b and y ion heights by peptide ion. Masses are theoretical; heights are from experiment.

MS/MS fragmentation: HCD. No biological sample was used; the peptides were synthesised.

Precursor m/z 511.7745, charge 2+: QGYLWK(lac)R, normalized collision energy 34
175.119; 555 y1+
186.087; 72 b2+
337.703; 48 y4++
349.151; 78 b3+
375.235; 387 y2+
561.314; 999 y3+
674.398; 499 y4+
837.462; 147 y5+
894.483; 177 y6+

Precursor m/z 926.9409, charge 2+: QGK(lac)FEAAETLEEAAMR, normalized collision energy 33
175.119; 247 y1+
186.087; 53 b2+
306.159; 68 y2+
377.197; 95 y3+
386.203; 551 b3+
448.234; 228 y4+
533.272; 48 b4+
577.276; 219 y5+
662.314; 30 b5+
706.319; 211 y6+
819.403; 221 y7+
920.451; 502 y8+
1049.493; 650 y9+
1120.530; 867 y10+
1191.567; 999 y11+
1320.610; 857 y12+
1467.678; 826 y13+
1667.795; 75 y14+

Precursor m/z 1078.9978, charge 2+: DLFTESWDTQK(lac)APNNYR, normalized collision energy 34
175.119; 153 y1+
229.118; 186 b2+
338.182; 81 y2+
376.187; 87 b3+
452.225; 47 y3+
477.234; 61 b4+
566.268; 28 y4+
606.277; 16 b5+
663.321; 999 y5+
693.309; 25 b6+
734.358; 531 y6+
934.474; 258 y7+
1062.533; 130 y8+
1163.580; 284 y9+
1278.607; 334 y10+
1464.687; 201 y11+
1551.719; 265 y12+
1680.761; 84 y13+
1781.809; 57 y14+

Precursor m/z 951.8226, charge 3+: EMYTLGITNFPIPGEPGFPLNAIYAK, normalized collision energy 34
147.113; 70 y1+
218.150; 102 y2+
261.090; 125 b2+
381.213; 218 y3+
424.154; 43 b3+
445.261; 104 y8++
494.297; 81 y4+
518.795; 41 y9++
525.201; 57 b4+
565.334; 82 y5+
595.832; 224 y11++
638.285; 27 b5+
679.377; 164 y6+
695.307; 112 b6+
737.390; 163 y14++
792.461; 57 y7+
808.391; 95 b7+
889.514; 972 y8+
909.439; 30 b8+
1023.482; 45 b9+
1036.583; 98 y9+
1093.604; 196 y10+
1170.550; 120 b10+
1190.657; 999 y11+
1267.603; 17 b11+
1319.699; 33 y12+
1376.721; 72 y13+
1473.774; 431 y14+
1683.911; 27 y16+

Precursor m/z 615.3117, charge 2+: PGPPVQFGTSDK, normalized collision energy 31
147.113; 419 y1+
155.081; 414 b2+
252.134; 57 b3+
262.140; 89 y2+
349.172; 34 y3+
448.255; 42 b5+
450.219; 16 y4+
489.748; 42 y9++
507.241; 32 y5+
538.275; 999 y10++
566.785; 75 y11++
576.314; 11 b6+
654.309; 75 y6+
780.404; 13 b8+
782.368; 86 y7+
881.436; 59 y8+
978.489; 314 y9+
1075.542; 112 y10+
1083.510; 18 b11+
1132.563; 102 y11+

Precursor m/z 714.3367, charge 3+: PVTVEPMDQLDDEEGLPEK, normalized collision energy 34
147.113; 239 y1+
197.128; 246 b2+
276.155; 79 y2+
298.176; 164 b3+
373.208; 999 y3+
397.245; 115 b4+
486.292; 70 y4+
516.230; 54 y9++
526.287; 518 b5+
543.314; 133 y5+
623.340; 73 b6+
672.356; 85 y6+
754.380; 66 b7+
801.399; 100 y7+
869.407; 45 b8+
916.426; 136 y8+
997.466; 137 b9+
1031.453; 358 y9+
1110.550; 92 b10+
1144.537; 111 y10+
1387.622; 23 y12+

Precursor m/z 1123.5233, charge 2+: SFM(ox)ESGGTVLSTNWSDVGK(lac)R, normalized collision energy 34
175.119; 551 y1+
235.108; 100 b2+
382.143; 110 b3+
432.257; 450 y3+
511.186; 93 b4+
531.325; 816 y4+
646.352; 90 y5+
733.384; 297 y6+
919.463; 175 y7+
1033.506; 279 y8+
1134.554; 349 y9+
1221.586; 738 y10+
1334.670; 999 y11+
1433.738; 357 y12+
1534.786; 114 y13+
1591.807; 101 y14+
1648.829; 282 y15+
1735.861; 281 y16+

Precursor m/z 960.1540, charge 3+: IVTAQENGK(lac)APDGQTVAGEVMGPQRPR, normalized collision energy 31
175.119; 203 y1+
213.160; 411 b2+
272.172; 54 y2+
314.207; 276 b3+
355.706; 71 y6++
385.245; 91 b4+
470.761; 28 y8++
556.331; 7 y4+
599.311; 46 y11++
642.346; 73 b6+
648.846; 22 y12++
699.370; 33 y13++
756.389; 59 b7+
791.910; 579 y15++
841.423; 12 b16++
841.446; 7 y7+
849.423; 24 y16++
876.942; 17 b17++
897.949; 999 y17++
933.468; 777 y18++
940.515; 8 y8+
1019.508; 8 b20++
1033.526; 256 y19++
1062.037; 111 y20++
1069.557; 7 y9+
1119.058; 499 y21++
1183.579; 613 y22++
1197.616; 8 y11+
1247.609; 276 y23++
1283.127; 111 y24++
1333.651; 220 y25++
1582.812; 40 y15+

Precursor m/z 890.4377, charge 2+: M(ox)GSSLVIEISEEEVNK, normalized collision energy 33
147.113; 134 y1+
205.064; 630 b2+
261.156; 271 y2+
292.096; 239 b3+
360.224; 167 y3+
379.128; 124 b4+
489.267; 215 y4+
492.212; 219 b5+
591.281; 175 b6+
618.309; 164 y5+
704.365; 34 b7+
747.352; 143 y6+
833.407; 62 b8+
834.384; 432 y7+
947.468; 302 y8+
1076.511; 556 y9+
1189.595; 999 y10+
1288.663; 500 y11+
1401.747; 129 y12+
1488.779; 144 y13+

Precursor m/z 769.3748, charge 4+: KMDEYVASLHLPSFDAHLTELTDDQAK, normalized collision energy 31
147.113; 446 y1+
218.150; 579 y2+
260.143; 120 b2+
334.141; 130 b5++
346.208; 160 y3+
392.190; 55 b10+++
424.214; 41 y11+++
461.235; 335 y4+
462.710; 103 b8++
486.235; 178 y13+++
519.252; 140 b9++
535.258; 57 y14+++
540.269; 91 b14+++
564.269; 318 y15+++
576.262; 107 y5+
587.782; 999 b10++
596.620; 23 y16+++
602.291; 11 b16+++
634.314; 22 y17+++
635.817; 125 y11++
644.324; 226 b11++
647.977; 68 b17+++
667.276; 116 b5+
671.336; 460 y12++
677.310; 323 y6+
680.001; 70 y18+++
719.354; 51 b19+++
736.366; 86 b13++
762.368; 532 b20+++
766.344; 163 b6+
790.394; 316 y7+
800.063; 12 b21+++
802.384; 87 y14++
837.381; 72 b7+
867.414; 450 b15++
894.426; 819 y16++
900.777; 188 y24+++
902.932; 469 b16++
919.437; 194 y8+
924.413; 263 b8+
939.119; 50 y25+++
950.968; 283 y17++
971.462; 226 b17++
982.799; 76 y26+++
1019.497; 329 y18++
1020.484; 985 y9+
1037.497; 593 b9+
1078.528; 88 b19++
1119.556; 17 y20++
1133.568; 604 y10+
1155.074; 72 y21++
1174.556; 180 b10+
1287.640; 27 b11+
1341.664; 99 y12+
1456.691; 8 y13+
1603.760; 26 y14+
1690.792; 32 y15+
1787.845; 71 y16+

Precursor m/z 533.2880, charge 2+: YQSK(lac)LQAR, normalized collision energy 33
175.119; 82 y1+
246.156; 62 y2+
292.129; 141 b2+
344.211; 10 y5++
374.215; 115 y3+
379.161; 18 b3+
387.727; 6 y6++
451.756; 9 y7++
487.299; 180 y4+
579.277; 4 b4+
687.415; 126 y5+
774.447; 999 y6+
902.505; 95 y7+